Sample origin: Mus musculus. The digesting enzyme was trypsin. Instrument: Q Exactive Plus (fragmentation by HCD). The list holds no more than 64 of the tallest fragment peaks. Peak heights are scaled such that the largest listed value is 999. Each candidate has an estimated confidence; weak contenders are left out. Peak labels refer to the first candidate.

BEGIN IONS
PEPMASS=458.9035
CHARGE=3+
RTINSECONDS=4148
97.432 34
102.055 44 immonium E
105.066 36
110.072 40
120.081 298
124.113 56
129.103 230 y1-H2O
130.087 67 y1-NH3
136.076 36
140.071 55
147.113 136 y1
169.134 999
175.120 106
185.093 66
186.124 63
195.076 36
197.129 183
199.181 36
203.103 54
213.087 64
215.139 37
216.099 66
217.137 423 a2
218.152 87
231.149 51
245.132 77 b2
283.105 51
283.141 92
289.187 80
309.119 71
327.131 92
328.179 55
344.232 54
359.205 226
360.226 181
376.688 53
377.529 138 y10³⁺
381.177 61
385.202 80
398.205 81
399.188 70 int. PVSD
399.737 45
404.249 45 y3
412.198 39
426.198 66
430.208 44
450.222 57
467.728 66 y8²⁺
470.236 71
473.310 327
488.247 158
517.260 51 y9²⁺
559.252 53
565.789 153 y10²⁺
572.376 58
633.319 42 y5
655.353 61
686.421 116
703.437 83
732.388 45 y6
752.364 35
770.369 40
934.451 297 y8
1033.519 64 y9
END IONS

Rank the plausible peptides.
LMPVSDVNDKEK (near certain)
Likely interfering peptide: ETNVLAAAK/2 at m/z 458.76, with y3 289.19, y4 360.23, y5 473.31, y6 572.38, y7 686.42